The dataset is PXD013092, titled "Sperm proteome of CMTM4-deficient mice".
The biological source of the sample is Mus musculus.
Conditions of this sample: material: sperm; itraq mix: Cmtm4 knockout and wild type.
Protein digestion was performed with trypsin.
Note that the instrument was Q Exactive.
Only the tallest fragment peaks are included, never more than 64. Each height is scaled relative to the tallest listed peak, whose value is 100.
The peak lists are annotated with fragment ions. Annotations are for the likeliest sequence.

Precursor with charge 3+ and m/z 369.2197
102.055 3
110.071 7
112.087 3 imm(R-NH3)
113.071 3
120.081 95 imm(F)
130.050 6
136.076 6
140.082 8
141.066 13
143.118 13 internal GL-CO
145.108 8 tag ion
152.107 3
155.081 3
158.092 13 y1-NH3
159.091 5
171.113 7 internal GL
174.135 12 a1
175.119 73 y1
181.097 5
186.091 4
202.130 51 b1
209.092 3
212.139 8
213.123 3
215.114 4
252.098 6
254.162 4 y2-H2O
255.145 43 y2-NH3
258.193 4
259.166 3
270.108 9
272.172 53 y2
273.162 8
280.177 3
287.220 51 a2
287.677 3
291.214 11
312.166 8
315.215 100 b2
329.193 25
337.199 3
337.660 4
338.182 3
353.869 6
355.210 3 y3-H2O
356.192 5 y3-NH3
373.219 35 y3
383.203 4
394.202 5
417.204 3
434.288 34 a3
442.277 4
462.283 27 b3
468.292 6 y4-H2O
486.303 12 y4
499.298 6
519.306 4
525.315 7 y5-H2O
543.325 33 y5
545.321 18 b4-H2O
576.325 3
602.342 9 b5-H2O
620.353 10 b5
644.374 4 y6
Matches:
  [iTRAQ4plex]-GLFTGLTPR [almost certain, 99%]
Mods: an iTRAQ 4-plex tag on the N-terminus | Molecular formula: C48[13C]3H84N13[15N]O13 | Calculated monoisotopic mass: 1104.6413 Da | Precursor error: -3.7 ppm | Share of listed intensity explained: 78% | Backbone bonds with an ion: 8 of 8 | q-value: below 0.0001 | Precursor neutral mass: 1104.637 Da | Order taken from the database: none